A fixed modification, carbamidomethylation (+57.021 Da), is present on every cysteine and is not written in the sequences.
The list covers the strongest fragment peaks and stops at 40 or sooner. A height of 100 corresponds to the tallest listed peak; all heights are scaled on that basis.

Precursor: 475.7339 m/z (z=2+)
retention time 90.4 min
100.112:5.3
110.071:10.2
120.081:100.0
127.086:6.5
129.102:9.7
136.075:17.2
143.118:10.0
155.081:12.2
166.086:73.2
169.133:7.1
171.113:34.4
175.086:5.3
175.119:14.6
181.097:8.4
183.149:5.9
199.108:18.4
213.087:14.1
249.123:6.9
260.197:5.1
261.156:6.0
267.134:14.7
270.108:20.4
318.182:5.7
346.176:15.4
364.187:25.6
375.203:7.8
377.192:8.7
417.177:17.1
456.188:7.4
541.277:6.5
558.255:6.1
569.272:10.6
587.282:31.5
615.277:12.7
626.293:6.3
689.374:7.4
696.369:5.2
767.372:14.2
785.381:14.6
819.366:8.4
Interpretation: IGFGPDPTF - 99%
Mods: none
Share of listed intensity explained: 79%
Bonds covered: 6 of 8
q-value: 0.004
Protein match: Latent-transforming growth factor beta-binding protein 1 (LTBP1, Q14766)
Protein positions: 654-662
Cleavage: one end was not made by the enzyme
Order not shown by the fragments: I1-G2, P5-D6
Peak annotations: y1 (166.086), y2 (267.134), y3 (364.187), b2 (171.113), b3 (318.182), b4 (375.203), b6 (587.282), b8 (785.381), y2-H2O (249.123), y3-H2O (346.176), y5-H2O (558.255), y6-H2O (615.277), y8-H2O (819.366), b6-H2O (569.272), b8-H2O (767.372), a2 (143.118), internal GP-CO (127.086), internal GP (155.081), internal PT-H2O (181.097), internal PT (199.108), internal PD (213.087), internal GPD (270.108), internal FGPD (417.177), F immonium (120.081)

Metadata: The sample analysed here came from Homo sapiens. Digest: trypsin. Data were collected with HCD fragmentation on Orbitrap Fusion Lumos.